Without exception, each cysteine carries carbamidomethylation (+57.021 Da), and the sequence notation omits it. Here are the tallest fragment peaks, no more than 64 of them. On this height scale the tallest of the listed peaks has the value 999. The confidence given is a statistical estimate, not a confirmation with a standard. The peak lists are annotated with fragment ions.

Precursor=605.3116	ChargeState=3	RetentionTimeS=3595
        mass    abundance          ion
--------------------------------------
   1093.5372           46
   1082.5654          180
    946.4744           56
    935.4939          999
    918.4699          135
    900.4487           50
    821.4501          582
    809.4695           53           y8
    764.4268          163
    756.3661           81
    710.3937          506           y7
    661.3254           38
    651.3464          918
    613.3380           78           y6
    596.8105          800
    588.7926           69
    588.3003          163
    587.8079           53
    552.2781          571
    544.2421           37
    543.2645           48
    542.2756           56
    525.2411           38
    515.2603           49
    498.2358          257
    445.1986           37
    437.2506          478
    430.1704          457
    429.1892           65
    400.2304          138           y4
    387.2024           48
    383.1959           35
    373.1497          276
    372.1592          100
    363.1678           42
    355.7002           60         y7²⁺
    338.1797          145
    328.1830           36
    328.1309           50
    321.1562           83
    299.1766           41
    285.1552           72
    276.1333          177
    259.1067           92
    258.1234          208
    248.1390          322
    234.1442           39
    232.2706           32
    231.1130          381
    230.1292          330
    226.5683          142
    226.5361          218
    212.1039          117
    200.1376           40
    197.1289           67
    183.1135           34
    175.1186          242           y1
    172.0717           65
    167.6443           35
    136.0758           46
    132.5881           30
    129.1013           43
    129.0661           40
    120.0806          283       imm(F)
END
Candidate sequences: {"TANEQVSFQVPNVPAGR": "very likely, 90%"}
Mods: none
Theoretical neutral mass: 1812.9119 Da
Precursor error: +0.6 ppm
Intensity explained: 12%
Backbone bonds with an ion: 5 of 16
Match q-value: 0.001
Observed mass: 1812.913 Da
Stretches of unproven order: T1-Q9, N12-V13, P14-G16
Apparently also in the isolation window: QFNGLVDVYR (2+), giving b2 276.1333, y2 338.1797, y3 437.2506, y4 552.2781, y5 651.3464, y6 764.4268, y7 821.4501, y8 935.4939, y9 1082.5654

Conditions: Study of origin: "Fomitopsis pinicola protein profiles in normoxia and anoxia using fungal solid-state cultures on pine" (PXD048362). Sample from Fomitopsis pinicola. The digestion used trypsin. Which instrument? Orbitrap Exploris 480.